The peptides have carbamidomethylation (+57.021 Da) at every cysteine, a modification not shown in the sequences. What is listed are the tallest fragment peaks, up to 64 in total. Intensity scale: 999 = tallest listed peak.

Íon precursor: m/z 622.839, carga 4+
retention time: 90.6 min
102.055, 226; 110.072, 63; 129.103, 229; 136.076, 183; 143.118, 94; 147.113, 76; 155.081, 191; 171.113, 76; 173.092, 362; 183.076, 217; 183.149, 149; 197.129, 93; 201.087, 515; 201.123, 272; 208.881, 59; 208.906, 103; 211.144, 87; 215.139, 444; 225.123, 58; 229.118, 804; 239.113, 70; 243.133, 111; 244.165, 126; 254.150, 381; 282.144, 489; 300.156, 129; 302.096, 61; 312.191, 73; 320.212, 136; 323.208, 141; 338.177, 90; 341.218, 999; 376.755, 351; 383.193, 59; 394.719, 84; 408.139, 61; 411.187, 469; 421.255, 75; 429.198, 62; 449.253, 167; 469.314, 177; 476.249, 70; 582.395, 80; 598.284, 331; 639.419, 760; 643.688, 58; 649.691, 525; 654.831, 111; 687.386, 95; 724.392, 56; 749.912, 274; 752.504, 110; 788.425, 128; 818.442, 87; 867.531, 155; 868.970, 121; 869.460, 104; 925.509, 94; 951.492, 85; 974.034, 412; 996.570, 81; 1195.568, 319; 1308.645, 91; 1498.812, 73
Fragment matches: 147.11 y1 +K | 244.17 y2 +P | 341.22 y3 +P | 171.11 y3^2 | 469.31 y4 +K | 582.40 y5 +I | 639.42 y6 +G | 320.21 y6^2 | 752.50 y7 +I | 376.76 y7^2 | 867.53 y8 +D | 996.57 y9 +E | 1498.81 y13 | 749.91 y13^2 | 818.44 y14^2 +H | 868.97 y15^2 +T | 925.51 y16^2 +L | 974.03 y17^2 +P | 649.69 y17^3 | 687.39 y18^3 +L | 201.09 b2 +EA | 300.16 b3 +V | 429.20 b4 +E | 129.10 y1-H2O | 323.21 y3-H2O | 183.08 b2-H2O | 282.14 b3-H2O | 411.19 b4-H2O | 102.06 a1 | 173.09 a2 | 183.15 int(LP-CO) | 197.13 int(LT-H2O) | 201.12 int(VE-CO) | 211.14 int(LP) | 215.14 int(LT) | 225.12 int(EL-H2O) | 229.12 int(VE) | 239.11 int(TH) | 243.13 int(EL) | 312.19 int(PLT) | 408.14 int(YED) | 449.25 int(PLTH) | 110.07 imm H | 136.08 imm Y
Candidate: EAVELPLTHPELYEDIGIKPPK
Match confidence: 99%
Formula: C115H182N26O35
Matched intensity: 80%
Residues the ladder does not order: E1-A2, P10-Y13

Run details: The sample was prepared from Arabidopsis thaliana. Sample details: strain: Columbia-0; genotype: wild type. Peptides were generated by digestion with trypsin. Mass spectrometer: Q Exactive HF. Fragmentation method: HCD.